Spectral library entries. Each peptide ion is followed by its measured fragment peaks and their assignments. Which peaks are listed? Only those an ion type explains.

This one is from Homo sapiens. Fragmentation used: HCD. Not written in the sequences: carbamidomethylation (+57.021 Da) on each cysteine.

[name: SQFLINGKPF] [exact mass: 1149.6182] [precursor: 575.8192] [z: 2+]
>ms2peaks
productMz=120.081 | rel_int=12 | ann=Imm-F
productMz=186.124 | rel_int=20 | ann=int GK
productMz=188.104 | rel_int=4 | ann=a_2+
productMz=198.088 | rel_int=4 | ann=b_2-H2O+
productMz=199.072 | rel_int=11 | ann=b_2-NH3+
productMz=199.181 | rel_int=5 | ann=int LI-CO
productMz=216.099 | rel_int=100 | ann=b_2+
productMz=227.176 | rel_int=4 | ann=int LI
productMz=228.135 | rel_int=6 | ann=int IN
productMz=233.166 | rel_int=15 | ann=int FL-CO
productMz=261.161 | rel_int=17 | ann=int FL
productMz=263.140 | rel_int=51 | ann=y_2+
productMz=285.157 | rel_int=6 | ann=int ING
productMz=300.168 | rel_int=27 | ann=int NGK
productMz=335.172 | rel_int=2 | ann=a_3+
productMz=341.220 | rel_int=5 | ann=int LIN
productMz=345.157 | rel_int=3 | ann=b_3-H2O+
productMz=346.140 | rel_int=8 | ann=b_3-NH3+
productMz=363.168 | rel_int=50 | ann=b_3+
productMz=374.245 | rel_int=4 | ann=int FLI
productMz=391.235 | rel_int=5 | ann=y_3+
productMz=398.242 | rel_int=4 | ann=int LING
productMz=413.254 | rel_int=6 | ann=int INGK
productMz=431.230 | rel_int=3 | ann=y_4-NH3+
productMz=448.257 | rel_int=13 | ann=y_4+
productMz=458.241 | rel_int=3 | ann=b_4-H2O+
productMz=459.225 | rel_int=3 | ann=b_4-NH3+
productMz=476.252 | rel_int=11 | ann=b_4+
productMz=488.289 | rel_int=4 | ann=int FLIN
productMz=562.300 | rel_int=15 | ann=y_5+
productMz=589.339 | rel_int=2 | ann=b_5+
productMz=675.385 | rel_int=20 | ann=y_6+
productMz=788.468 | rel_int=10 | ann=y_7+
productMz=935.538 | rel_int=15 | ann=y_8+
END
How sure: 0.99

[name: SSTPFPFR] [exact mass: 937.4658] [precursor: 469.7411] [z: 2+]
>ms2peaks
productMz=120.081 | rel_int=6 | ann=Imm-F
productMz=147.077 | rel_int=5 | ann=a_2+
productMz=157.061 | rel_int=6 | ann=b_2-H2O+
productMz=171.113 | rel_int=3 | ann=int TP-CO
productMz=175.072 | rel_int=5 | ann=b_2+
productMz=175.120 | rel_int=11 | ann=y_1+
productMz=181.098 | rel_int=5 | ann=int TP-H2O
productMz=199.108 | rel_int=2 | ann=int TP
productMz=217.134 | rel_int=22 | ann=int PF-CO
productMz=245.129 | rel_int=13 | ann=int PF
productMz=258.109 | rel_int=15 | ann=b_3-H2O+
productMz=283.659 | rel_int=3 | ann=y_4++
productMz=305.161 | rel_int=2 | ann=y_2-NH3+
productMz=322.189 | rel_int=2 | ann=y_2+
productMz=328.166 | rel_int=11 | ann=int TPF-H2O
productMz=332.185 | rel_int=21 | ann=y_5++
productMz=346.177 | rel_int=1 | ann=int TPF
productMz=373.704 | rel_int=27 | ann=y_6-H2O++
productMz=382.709 | rel_int=4 | ann=y_6++
productMz=401.229 | rel_int=2 | ann=y_3-H2O+
productMz=402.214 | rel_int=10 | ann=y_3-NH3+
productMz=419.241 | rel_int=73 | ann=y_3+
productMz=549.283 | rel_int=2 | ann=y_4-NH3+
productMz=566.310 | rel_int=28 | ann=y_4+
productMz=646.336 | rel_int=3 | ann=y_5-NH3+
productMz=663.363 | rel_int=100 | ann=y_5+
productMz=764.410 | rel_int=7 | ann=y_6+
END
How sure: 0.99

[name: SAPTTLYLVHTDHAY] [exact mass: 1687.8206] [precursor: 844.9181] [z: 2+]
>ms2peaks
productMz=110.072 | rel_int=15 | ann=Imm-H
productMz=131.082 | rel_int=16 | ann=a_2+
productMz=136.076 | rel_int=15 | ann=Imm-Y
productMz=159.076 | rel_int=9 | ann=b_2+
productMz=171.113 | rel_int=22 | ann=int PT-CO
productMz=181.096 | rel_int=14 | ann=int PT-H2O
productMz=199.108 | rel_int=22 | ann=int PT
productMz=253.118 | rel_int=17 | ann=y_2+
productMz=282.144 | rel_int=53 | ann=int PTT-H2O
productMz=300.155 | rel_int=19 | ann=int PTT
productMz=354.140 | rel_int=14 | ann=int HTD
productMz=390.178 | rel_int=21 | ann=y_3+
productMz=413.240 | rel_int=23 | ann=int PTTL
productMz=425.179 | rel_int=8 | ann=int TDHA
productMz=440.214 | rel_int=15 | ann=b_5-H2O+
productMz=505.204 | rel_int=10 | ann=y_4+
productMz=553.296 | rel_int=22 | ann=b_6-H2O+
productMz=571.305 | rel_int=10 | ann=b_6+
productMz=576.302 | rel_int=16 | ann=int PTTLY
productMz=606.249 | rel_int=30 | ann=y_5+
productMz=657.830 | rel_int=11 | ann=y_11-H2O++
productMz=666.837 | rel_int=18 | ann=y_11++
productMz=689.387 | rel_int=16 | ann=int PTTLYL
productMz=716.361 | rel_int=8 | ann=b_7-H2O+
productMz=717.358 | rel_int=11 | ann=y_12++
productMz=725.296 | rel_int=13 | ann=y_6-H2O+
productMz=743.309 | rel_int=75 | ann=y_6+
productMz=756.874 | rel_int=24 | ann=y_13-H2O++
productMz=765.883 | rel_int=78 | ann=y_13++
productMz=824.373 | rel_int=10 | ann=y_7-H2O+
productMz=842.377 | rel_int=50 | ann=y_7+
productMz=937.443 | rel_int=22 | ann=y_8-H2O+
productMz=955.460 | rel_int=62 | ann=y_8+
productMz=1100.515 | rel_int=11 | ann=y_9-H2O+
productMz=1118.524 | rel_int=100 | ann=y_9+
productMz=1231.609 | rel_int=37 | ann=y_10+
productMz=1332.659 | rel_int=33 | ann=y_11+
productMz=1433.711 | rel_int=13 | ann=y_12+
productMz=1530.752 | rel_int=10 | ann=y_13+
END
How sure: 0.99

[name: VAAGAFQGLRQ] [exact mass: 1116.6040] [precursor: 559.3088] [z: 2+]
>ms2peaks
productMz=84.045 | rel_int=5 | ann=Imm-Q-NH3
productMz=86.097 | rel_int=39 | ann=Imm-L/I
productMz=101.071 | rel_int=7 | ann=Imm-Q
productMz=115.086 | rel_int=9 | ann=int AA-CO
productMz=120.081 | rel_int=27 | ann=Imm-F
productMz=129.065 | rel_int=10 | ann=y_1-H2O+
productMz=130.050 | rel_int=5 | ann=y_1-NH3+
productMz=143.081 | rel_int=7 | ann=int AA
productMz=143.117 | rel_int=70 | ann=a_2+
productMz=147.076 | rel_int=9 | ann=y_1+
productMz=171.112 | rel_int=100 | ann=b_2+
productMz=191.117 | rel_int=6 | ann=int AF-CO
productMz=200.102 | rel_int=27 | ann=int AAG
productMz=219.112 | rel_int=3 | ann=int AF
productMz=242.149 | rel_int=10 | ann=b_3+
productMz=271.139 | rel_int=19 | ann=int AAGA
productMz=271.175 | rel_int=3 | ann=a_4+
productMz=276.133 | rel_int=11 | ann=int FQ
productMz=286.150 | rel_int=6 | ann=y_2-NH3+
productMz=299.170 | rel_int=12 | ann=b_4+
productMz=303.177 | rel_int=13 | ann=y_2+
productMz=333.155 | rel_int=3 | ann=int FQG
productMz=342.212 | rel_int=8 | ann=a_5+
productMz=347.170 | rel_int=6 | ann=int AFQ
productMz=366.195 | rel_int=4 | ann=y_6-NH3++
productMz=370.207 | rel_int=4 | ann=b_5+
productMz=374.708 | rel_int=6 | ann=y_6++
productMz=416.259 | rel_int=6 | ann=y_3+
productMz=456.254 | rel_int=3 | ann=y_4-NH3+
productMz=473.282 | rel_int=53 | ann=y_4+
productMz=584.314 | rel_int=13 | ann=y_5-NH3+
productMz=601.340 | rel_int=44 | ann=y_5+
productMz=748.407 | rel_int=66 | ann=y_6+
productMz=819.443 | rel_int=28 | ann=y_7+
productMz=859.440 | rel_int=3 | ann=y_8-NH3+
productMz=876.465 | rel_int=67 | ann=y_8+
productMz=930.476 | rel_int=5 | ann=y_9-NH3+
productMz=947.501 | rel_int=78 | ann=y_9+
productMz=1018.540 | rel_int=27 | ann=y_10+
END
How sure: 0.99

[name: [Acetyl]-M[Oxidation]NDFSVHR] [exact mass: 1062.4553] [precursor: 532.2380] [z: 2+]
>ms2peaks
productMz=110.072 | rel_int=17 | ann=Imm-H
productMz=112.088 | rel_int=2 | ann=Imm-R-NH3
productMz=120.082 | rel_int=13 | ann=Imm-F
productMz=158.093 | rel_int=4 | ann=y_1-NH3+
productMz=162.059 | rel_int=14 | ann=a_1+
productMz=175.120 | rel_int=72 | ann=y_1+
productMz=190.054 | rel_int=100 | ann=b_1+
productMz=202.084 | rel_int=8 | ann=int ND-CO
productMz=230.079 | rel_int=11 | ann=int ND
productMz=240.099 | rel_int=4 | ann=b_2-CH4SO+
productMz=294.169 | rel_int=3 | ann=y_2-H2O+
productMz=295.153 | rel_int=7 | ann=y_2-NH3+
productMz=312.180 | rel_int=35 | ann=y_2+
productMz=355.127 | rel_int=12 | ann=b_3-CH4SO+
productMz=377.150 | rel_int=4 | ann=int NDF
productMz=394.225 | rel_int=3 | ann=y_3-NH3+
productMz=401.110 | rel_int=2 | ann=b_3-H2O+
productMz=411.248 | rel_int=20 | ann=y_3+
productMz=419.125 | rel_int=15 | ann=b_3+
productMz=480.272 | rel_int=3 | ann=y_4-H2O+
productMz=481.252 | rel_int=3 | ann=y_4-NH3+
productMz=498.281 | rel_int=58 | ann=y_4+
productMz=627.342 | rel_int=7 | ann=y_5-H2O+
productMz=628.326 | rel_int=3 | ann=y_5-NH3+
productMz=645.351 | rel_int=84 | ann=y_5+
productMz=760.377 | rel_int=22 | ann=y_6+
productMz=857.393 | rel_int=13 | ann=y_7-NH3+
productMz=874.421 | rel_int=51 | ann=y_7+
END
How sure: 0.99

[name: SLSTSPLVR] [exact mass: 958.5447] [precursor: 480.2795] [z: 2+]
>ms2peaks
productMz=173.128 | rel_int=78 | ann=a_2+
productMz=175.119 | rel_int=7 | ann=y_1+
productMz=201.123 | rel_int=18 | ann=b_2+
productMz=211.144 | rel_int=2 | ann=int PL
productMz=242.666 | rel_int=3 | ann=y_4++
productMz=270.145 | rel_int=3 | ann=b_3-H2O+
productMz=288.155 | rel_int=2 | ann=b_3+
productMz=387.272 | rel_int=2 | ann=y_3+
productMz=467.297 | rel_int=3 | ann=y_4-NH3+
productMz=484.324 | rel_int=20 | ann=y_4+
productMz=571.356 | rel_int=18 | ann=y_5+
productMz=672.404 | rel_int=20 | ann=y_6+
productMz=741.425 | rel_int=4 | ann=y_7-H2O+
productMz=742.415 | rel_int=2 | ann=y_7-NH3+
productMz=759.435 | rel_int=100 | ann=y_7+
END
How sure: 0.99